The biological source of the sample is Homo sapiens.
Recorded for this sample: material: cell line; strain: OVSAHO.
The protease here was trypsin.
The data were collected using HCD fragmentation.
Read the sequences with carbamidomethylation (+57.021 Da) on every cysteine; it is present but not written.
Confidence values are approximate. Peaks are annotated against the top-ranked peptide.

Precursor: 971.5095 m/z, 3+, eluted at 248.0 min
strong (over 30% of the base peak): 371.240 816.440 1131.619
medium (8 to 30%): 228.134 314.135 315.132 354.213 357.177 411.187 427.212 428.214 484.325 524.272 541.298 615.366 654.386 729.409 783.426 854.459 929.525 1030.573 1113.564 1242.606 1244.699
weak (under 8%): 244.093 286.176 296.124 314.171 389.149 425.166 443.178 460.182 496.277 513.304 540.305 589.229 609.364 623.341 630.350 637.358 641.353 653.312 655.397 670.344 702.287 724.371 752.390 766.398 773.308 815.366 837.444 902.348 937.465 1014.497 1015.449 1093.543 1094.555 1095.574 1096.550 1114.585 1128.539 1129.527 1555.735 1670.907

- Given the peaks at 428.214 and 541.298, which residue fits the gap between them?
  A difference of 113.084 is observed; it matches leucine or isoleucine (L/I), residue mass 113.084.

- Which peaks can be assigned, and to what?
    371.240 y3
  484.325 y4
  615.366 y5
  729.409 y6
  816.440 y7
  929.525 y8
  1030.573 y9
  1131.619 y10
  1244.699 y11
  1670.907 y15
  228.134 b2
  357.177 b3
  428.214 b4
  541.298 b5
  654.386 b6
  783.426 b7
  854.459 b8
  1014.497 b9
  1113.564 b10
  1242.606 b11
  1555.735 b14
  354.213 y3-NH3
  1114.585 y10-NH3
  411.187 b4-NH3
  524.272 b5-NH3
  637.358 b6-NH3
  766.398 b7-NH3
  837.444 b8-NH3
  513.304 a5
  244.093 NE internal
  296.124 PTD-H2O internal
  314.135 PTD internal
  314.171 EAL internal
  315.132 NEA internal
  389.149 CVE internal
  443.178 EPTD internal
  540.305 PTDLL internal
  641.353 PTDLLT internal

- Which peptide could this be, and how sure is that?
  LNEALLEACVEPTDLLTTLSNMLPVR
Confidence: 98%

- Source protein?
  Patatin-like phospholipase domain-containing protein 2 (PNPLA2, Q96AD5), residues 304 to 329.

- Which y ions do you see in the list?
  y3, y4, y5, y6, y7, y8, y9, y10, y11 and y15.

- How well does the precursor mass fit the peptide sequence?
  By calculation the m/z is 971.5084, which means an error of +1.1 ppm.

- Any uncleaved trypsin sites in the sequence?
  No, none.